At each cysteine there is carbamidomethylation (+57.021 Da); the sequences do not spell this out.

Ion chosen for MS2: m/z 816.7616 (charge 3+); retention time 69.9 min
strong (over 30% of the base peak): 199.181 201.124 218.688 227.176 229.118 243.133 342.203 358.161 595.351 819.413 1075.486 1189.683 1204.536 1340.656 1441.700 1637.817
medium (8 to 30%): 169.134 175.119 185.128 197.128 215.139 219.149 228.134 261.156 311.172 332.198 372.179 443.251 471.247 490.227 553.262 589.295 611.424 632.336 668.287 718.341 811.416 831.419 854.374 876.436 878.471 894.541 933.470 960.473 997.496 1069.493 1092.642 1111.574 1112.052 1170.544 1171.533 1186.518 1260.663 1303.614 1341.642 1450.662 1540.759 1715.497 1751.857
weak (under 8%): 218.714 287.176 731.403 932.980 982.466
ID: IIDLEINPVTGLTSKWDYENK (99%)
Modifications: none
Molecular formula: C111H174N26O36
Monoisotopic mass: 2447.2584 Da
Mass error: +1.9 ppm
Bonds covered: 16 of 20
Protein: Cytochrome c oxidase subunit 4 (COX4, Q9VIQ8)
Organism: Drosophila melanogaster
Neutral mass: 2447.263 Da
Order not shown by the fragments: G11-L12, Y18-E19, N20-K21
Assignments:
a2 199.181
b3 342.203
int. DLE 358.161
y14 1637.817
y14++ 819.413
y12 1441.700
y11 1340.656
b2 227.176
y2 261.156
y15++ 876.436
int. IDLE 471.247
y9 1170.544
y4 553.262
y6 854.374
y8 1069.493
y15 1751.857
y5 668.287
int. NPV 311.172
y17++ 997.496
y13 1540.759
y16++ 932.980
y7 982.466

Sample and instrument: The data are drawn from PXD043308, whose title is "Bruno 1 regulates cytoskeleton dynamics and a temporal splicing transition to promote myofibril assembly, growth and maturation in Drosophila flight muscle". Material from Drosophila melanogaster was analysed. Experimental condition: material: flight muscle. Cleavage enzyme: trypsin. Instrument: Q Exactive HF (fragmentation by HCD).